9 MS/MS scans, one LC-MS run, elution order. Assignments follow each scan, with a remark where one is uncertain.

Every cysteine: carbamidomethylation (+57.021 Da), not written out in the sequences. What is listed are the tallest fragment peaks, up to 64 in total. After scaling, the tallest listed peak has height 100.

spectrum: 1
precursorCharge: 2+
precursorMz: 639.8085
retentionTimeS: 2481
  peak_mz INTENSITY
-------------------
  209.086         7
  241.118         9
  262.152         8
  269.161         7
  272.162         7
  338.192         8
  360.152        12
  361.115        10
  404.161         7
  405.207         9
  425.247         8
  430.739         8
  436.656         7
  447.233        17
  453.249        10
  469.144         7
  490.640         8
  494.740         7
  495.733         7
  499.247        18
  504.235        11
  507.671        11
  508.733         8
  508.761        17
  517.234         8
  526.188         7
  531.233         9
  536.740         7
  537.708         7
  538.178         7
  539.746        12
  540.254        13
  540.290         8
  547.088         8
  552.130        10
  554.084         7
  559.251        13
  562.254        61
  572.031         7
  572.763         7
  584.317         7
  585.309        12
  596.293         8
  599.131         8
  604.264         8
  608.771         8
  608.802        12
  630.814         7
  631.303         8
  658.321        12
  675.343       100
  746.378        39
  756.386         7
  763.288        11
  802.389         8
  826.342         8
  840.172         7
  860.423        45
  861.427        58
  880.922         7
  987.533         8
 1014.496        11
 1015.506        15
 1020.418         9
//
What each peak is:
ion	m/z
y6	675.343
y5	562.254
y8	860.423
y7	746.378
y4	447.233
y10 2+	539.746
y6-NH3	658.321
y10-CH4SO	1014.496
y9 2+	504.235
y10-NH3 2+	531.233
y11 2+	596.293
precursor-NH3 2+	631.303
y2	262.152
b6	604.264
internal-AM(ox)NA	404.161
precursor-H2O 2+	630.814
b3	272.162
Ranked matches:
1. SIAM(ox)NALN(deam)GQSR [99%]
Elemental formula: C50H87N17O20S; Protein match: Uncharacterized protein C12B10.02c (SPAC12B10.02c, Q10436); Order taken from the database: G9-Q10, S11-R12

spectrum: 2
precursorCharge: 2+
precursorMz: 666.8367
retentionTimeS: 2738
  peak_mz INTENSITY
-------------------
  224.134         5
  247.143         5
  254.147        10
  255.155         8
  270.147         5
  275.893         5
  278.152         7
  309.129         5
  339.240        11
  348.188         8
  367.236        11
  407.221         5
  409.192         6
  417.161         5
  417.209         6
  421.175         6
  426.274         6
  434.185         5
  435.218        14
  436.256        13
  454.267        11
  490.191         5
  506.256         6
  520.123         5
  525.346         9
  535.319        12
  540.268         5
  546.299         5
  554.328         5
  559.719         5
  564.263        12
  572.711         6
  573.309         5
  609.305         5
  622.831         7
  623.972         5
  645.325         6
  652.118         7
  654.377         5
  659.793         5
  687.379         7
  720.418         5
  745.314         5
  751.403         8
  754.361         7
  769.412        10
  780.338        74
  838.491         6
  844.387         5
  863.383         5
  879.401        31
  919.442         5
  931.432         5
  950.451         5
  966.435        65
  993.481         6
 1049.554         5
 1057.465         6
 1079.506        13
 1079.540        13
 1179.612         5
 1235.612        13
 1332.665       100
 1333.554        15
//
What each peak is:
ion	m/z
precursor	1332.665
y7	780.338
y9	966.435
y8	879.401
y4	435.218
y10	1079.506
y12	1235.612
b5-H2O	436.256
b6-H2O	535.319
y5	564.263
a4	339.240
b4	367.236
b5	454.267
b3	254.147
b8	769.412
y3	348.188
b8-H2O	751.403
y4-H2O	417.209
a5	426.274
b7	654.377
y10 2+	540.268
y12-H2O 2+	609.305
Ranked matches:
1. PGVISVTDESSNK [99%]
Elemental formula: C55H93N15O23; Protein match: ATP synthase subunit delta, mitochondrial (atp16, Q9P6R6); Order taken from the database: G2-V3, S11-K13

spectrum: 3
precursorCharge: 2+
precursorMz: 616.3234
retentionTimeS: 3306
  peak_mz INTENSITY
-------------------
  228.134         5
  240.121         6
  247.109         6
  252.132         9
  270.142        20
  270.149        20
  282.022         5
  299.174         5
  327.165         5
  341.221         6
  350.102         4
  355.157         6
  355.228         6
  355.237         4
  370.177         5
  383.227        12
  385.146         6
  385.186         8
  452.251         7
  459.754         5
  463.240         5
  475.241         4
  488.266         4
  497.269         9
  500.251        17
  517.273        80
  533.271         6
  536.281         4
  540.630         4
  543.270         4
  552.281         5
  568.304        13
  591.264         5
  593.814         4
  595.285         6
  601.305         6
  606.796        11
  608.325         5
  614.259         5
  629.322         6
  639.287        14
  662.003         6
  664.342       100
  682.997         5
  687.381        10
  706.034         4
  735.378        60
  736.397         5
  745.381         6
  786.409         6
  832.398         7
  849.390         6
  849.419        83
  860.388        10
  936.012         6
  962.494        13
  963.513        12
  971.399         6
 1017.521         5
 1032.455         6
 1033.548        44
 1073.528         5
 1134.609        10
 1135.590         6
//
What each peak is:
ion	m/z
y6	664.342
y8	849.419
y5	517.273
y7	735.378
y10	1033.548
b3	270.142
y5-NH3	500.251
y9	962.494
b6	568.304
b4	383.227
y11	1134.609
b3-H2O	252.132
b5	497.269
y8-NH3	832.398
internal-LN	228.134
Ranked matches:
1. PTALNAFPSSAR [99%]
Elemental formula: C54H86N16O17; Protein match: ATP synthase subunit f, mitochondrial (atp17, O94377); Cleavage: one end was not made by the enzyme; Order taken from the database: P8-R12

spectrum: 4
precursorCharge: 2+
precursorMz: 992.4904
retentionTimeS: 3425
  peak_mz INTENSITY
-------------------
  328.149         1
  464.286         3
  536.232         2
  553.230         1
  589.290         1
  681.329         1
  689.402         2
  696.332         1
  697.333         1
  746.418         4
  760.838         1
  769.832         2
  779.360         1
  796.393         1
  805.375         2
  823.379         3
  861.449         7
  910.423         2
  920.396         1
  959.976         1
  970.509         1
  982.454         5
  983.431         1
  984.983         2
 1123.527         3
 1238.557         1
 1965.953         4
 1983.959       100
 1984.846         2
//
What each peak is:
ion	m/z
precursor	1983.959
y8	861.449
y7	746.418
b10	1123.527
y4	464.286
b7	823.379
b7-H2O	805.375
b4	536.232
b8	910.423
y6	689.402
b11	1238.557
b14 2+	760.838
Ranked matches:
1. KEYDSTVSNVN(deam)GPQFIGK [90%]
Elemental formula: C87H134N22O31; Protein match: Probable catechol O-methyltransferase 2 (SPBPB21E7.04c, Q8NKC1); Order taken from the database: K1-D4, S5-V7, N9-V10, P13-Q14, F15-K18

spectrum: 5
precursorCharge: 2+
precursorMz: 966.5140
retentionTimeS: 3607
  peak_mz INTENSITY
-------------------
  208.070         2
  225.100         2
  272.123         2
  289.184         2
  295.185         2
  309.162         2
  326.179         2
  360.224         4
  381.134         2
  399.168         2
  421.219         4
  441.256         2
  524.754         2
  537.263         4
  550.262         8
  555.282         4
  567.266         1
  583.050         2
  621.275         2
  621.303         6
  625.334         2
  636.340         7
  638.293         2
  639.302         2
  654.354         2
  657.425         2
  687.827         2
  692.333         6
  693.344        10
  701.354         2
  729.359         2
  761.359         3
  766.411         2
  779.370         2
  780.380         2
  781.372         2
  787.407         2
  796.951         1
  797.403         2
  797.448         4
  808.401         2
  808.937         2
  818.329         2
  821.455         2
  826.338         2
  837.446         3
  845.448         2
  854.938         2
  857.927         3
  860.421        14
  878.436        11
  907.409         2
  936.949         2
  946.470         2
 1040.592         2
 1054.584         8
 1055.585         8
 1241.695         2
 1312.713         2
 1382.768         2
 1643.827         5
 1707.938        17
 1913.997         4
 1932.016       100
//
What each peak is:
ion	m/z
precursor	1932.016
y18	1707.938
b9-H2O	860.421
b9	878.436
y11 isotope	1055.585
b5	550.262
y11	1054.584
b6	621.303
b7	692.333
b17	1643.827
b4	421.219
y4	360.224
b18 2+	857.927
b8-H2O	761.359
y18-H2O 2+	845.448
internal-EAA	272.123
b14 2+	687.827
b2	225.100
b13 2+	638.293
y3	289.184
y7	657.425
b8	779.370
y15	1382.768
y17-H2O 2+	796.951
Ranked matches:
1. SHPVEAASVPNADVVVAAAK [99%]
Elemental formula: C84H138N24O28; Protein match: Pyruvate dehydrogenase E1 component subunit beta, mitochondrial (pdb1, Q09171); Cleavage: one end was not made by the enzyme; Order taken from the database: S1-H2, P3-V4, P10-D13, A19-K20

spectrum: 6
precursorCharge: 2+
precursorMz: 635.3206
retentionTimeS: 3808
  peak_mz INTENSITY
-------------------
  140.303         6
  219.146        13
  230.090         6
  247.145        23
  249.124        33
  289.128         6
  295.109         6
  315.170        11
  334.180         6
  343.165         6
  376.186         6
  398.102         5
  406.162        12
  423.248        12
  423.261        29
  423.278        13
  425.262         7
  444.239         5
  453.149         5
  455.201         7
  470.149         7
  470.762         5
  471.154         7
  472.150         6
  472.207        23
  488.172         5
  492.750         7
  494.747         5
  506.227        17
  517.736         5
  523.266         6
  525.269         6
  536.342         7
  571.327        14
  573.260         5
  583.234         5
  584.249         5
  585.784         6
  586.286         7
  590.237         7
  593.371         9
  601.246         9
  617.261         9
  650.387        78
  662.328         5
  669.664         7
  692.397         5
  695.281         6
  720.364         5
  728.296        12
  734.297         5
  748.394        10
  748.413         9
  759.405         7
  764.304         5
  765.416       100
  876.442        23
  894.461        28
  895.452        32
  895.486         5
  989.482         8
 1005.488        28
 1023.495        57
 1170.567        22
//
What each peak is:
ion	m/z
y7	765.416
y6	650.387
y9	1023.495
y3	423.261
y8	894.461
y9-H2O	1005.488
y8-H2O	876.442
b2	247.145
y10	1170.567
a2	219.146
internal-FEE	406.162
y7-NH3	748.394
y5	593.371
y4	536.342
y10 2+ isotope	586.286
b3	376.186
y10 2+	585.784
b7	734.297
Ranked matches:
1. VFEEN(deam)GGIYIK [99%]
Elemental formula: C59H88N12O19; Protein match: ABC1 family protein MCP2 homolog (SPBC15C4.02, O60111); Order taken from the database: Y9-K11

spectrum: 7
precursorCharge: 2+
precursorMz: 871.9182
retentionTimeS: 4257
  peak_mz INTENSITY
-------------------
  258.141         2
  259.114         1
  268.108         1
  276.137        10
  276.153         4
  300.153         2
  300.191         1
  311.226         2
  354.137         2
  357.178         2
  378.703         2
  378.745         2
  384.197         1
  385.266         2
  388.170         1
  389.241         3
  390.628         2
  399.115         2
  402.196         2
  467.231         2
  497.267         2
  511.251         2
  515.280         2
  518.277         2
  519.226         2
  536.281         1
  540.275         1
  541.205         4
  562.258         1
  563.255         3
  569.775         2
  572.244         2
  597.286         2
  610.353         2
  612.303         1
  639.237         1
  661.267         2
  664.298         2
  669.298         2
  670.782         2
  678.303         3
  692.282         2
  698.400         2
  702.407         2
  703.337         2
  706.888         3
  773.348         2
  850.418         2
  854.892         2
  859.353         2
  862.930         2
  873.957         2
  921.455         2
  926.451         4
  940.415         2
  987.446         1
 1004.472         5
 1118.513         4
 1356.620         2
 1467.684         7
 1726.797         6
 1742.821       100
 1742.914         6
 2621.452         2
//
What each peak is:
ion	m/z
precursor	1742.821
b2	276.137
b13	1467.684
y2	276.153
y8	926.451
y3	389.241
b4	519.226
y4	518.277
b5-H2O	572.244
precursor-H2O 2+	862.930
y2-H2O	258.141
b6	703.337
b2-NH3	259.114
Ranked matches:
1. FQQDALNESLGEIEK, carrying a sodium ion in place of a proton (+21.982 Da) at an undetermined site [90%]
Protein match: ATP synthase subunit 4, mitochondrial (atp4, O94373)

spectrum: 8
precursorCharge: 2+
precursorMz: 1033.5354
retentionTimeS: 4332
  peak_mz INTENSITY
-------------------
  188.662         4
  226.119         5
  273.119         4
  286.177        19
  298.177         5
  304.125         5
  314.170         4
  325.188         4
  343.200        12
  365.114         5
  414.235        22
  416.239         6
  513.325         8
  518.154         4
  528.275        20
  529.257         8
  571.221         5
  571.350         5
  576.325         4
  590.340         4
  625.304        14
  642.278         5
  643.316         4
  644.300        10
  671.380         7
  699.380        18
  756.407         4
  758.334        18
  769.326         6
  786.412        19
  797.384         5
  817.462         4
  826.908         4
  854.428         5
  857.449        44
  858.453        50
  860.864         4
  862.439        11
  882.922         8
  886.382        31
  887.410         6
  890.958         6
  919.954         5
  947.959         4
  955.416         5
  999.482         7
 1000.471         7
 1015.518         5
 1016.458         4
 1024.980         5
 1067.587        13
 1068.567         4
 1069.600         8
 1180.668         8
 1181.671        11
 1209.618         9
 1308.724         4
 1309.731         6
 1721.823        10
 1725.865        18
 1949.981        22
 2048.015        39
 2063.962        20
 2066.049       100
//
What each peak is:
ion	m/z
precursor	2066.049
b9	857.449
y9	886.382
y5	414.235
y6	528.275
b8	786.412
y3	286.177
y8	758.334
b7	699.380
b11	1067.587
y4	343.200
b17 2+	862.439
b12 isotope	1181.671
y12	1209.618
b12	1180.668
b5	513.325
y10	999.482
b13 isotope	1309.731
b18 2+	890.958
internal-AGP	226.119
b13	1308.724
y4-H2O	325.188
b16 2+	826.908
y7	643.316
Ranked matches:
1. RAALTGESAPLLQDN(deam)NAGPAV [60%]
2. RAALTGESAPLLQDNN(deam)AGPAV [40%]
Too few site-determining ions to place the modification firmly.
Protein match: Uncharacterized protein C637.03 (SPAC637.03, O94440)

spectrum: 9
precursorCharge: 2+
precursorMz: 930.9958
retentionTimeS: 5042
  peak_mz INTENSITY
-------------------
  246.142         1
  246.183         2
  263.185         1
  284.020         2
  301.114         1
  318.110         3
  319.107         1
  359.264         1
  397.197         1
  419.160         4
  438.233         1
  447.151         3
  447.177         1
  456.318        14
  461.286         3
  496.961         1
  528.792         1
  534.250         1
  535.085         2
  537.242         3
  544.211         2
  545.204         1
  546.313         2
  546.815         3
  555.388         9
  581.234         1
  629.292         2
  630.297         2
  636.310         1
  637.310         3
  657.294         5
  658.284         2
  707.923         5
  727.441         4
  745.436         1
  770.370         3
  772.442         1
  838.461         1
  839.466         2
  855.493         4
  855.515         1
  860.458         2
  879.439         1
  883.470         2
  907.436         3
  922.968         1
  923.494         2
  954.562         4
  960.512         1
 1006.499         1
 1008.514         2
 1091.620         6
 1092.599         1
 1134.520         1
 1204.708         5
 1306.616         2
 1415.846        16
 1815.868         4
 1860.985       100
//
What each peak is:
ion	m/z
precursor	1860.985
y4	456.318
y5	555.388
y10	1091.620
y13 2+	707.923
b6	657.294
y11	1204.708
y9	954.562
y7	727.441
y8	855.493
b4	447.151
b7	770.370
b8	907.436
b3	318.110
internal-PLIH	461.286
y2	246.183
b5	544.211
y10 2+	546.313
b12	1306.616
a6	629.292
b9	1006.499
y8-NH3	838.461
y3	359.264
internal-QGD	301.114
a8	879.439
y14 2+	772.442
Ranked matches:
1. YN(-nh3)GEPLIHVQGDVPLVK [70%]
2. something unlisted [30%]

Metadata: Organism: Schizosaccharomyces pombe 927. Recorded for this sample: material: mitochondria; extract: anti-cMyc immunoprecipitate. Digestion was done with trypsin. The data come from timsTOF Pro.